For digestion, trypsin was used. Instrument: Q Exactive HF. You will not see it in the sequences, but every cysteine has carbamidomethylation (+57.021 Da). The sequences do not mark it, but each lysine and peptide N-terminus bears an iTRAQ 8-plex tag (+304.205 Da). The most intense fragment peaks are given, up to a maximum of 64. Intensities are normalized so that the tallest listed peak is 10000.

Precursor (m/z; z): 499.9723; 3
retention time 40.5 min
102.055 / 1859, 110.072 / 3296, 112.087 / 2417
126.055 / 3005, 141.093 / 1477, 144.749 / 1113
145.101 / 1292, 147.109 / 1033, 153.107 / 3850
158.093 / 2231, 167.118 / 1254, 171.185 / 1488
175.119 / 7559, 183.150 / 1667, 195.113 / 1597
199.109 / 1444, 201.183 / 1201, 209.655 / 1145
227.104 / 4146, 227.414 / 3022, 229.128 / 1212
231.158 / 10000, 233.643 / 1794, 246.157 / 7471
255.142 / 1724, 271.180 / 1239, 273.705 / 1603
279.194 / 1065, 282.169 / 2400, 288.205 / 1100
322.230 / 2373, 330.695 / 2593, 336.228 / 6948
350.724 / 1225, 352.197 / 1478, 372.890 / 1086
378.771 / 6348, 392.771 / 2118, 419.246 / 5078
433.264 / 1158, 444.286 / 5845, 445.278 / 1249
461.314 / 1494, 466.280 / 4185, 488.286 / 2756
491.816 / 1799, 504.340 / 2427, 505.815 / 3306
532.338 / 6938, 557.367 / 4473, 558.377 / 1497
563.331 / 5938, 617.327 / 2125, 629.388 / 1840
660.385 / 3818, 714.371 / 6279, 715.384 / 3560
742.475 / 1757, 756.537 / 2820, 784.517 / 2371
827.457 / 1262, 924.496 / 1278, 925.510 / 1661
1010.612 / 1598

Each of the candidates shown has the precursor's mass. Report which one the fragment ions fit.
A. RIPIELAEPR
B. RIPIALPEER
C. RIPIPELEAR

Pick C, RIPIPELEAR. b and y ions matched to peaks: 7 for A, 7 for B and 12 for C.

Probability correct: 0.99
Labelled peaks:
175.119 → y1
246.157 → y2
488.286 → y4
617.327 → y5
714.371 → y6
827.457 → y7
461.314 → b1
231.158 → b1++
336.228 → b3++
392.771 → b4++
1010.612 → b6
505.815 → b6++
158.093 → y1-NH3
229.128 → y2-NH3
557.367 → b2-NH3
279.194 → b2-NH3++
102.055 → imm. E
112.087 → imm. R-NH3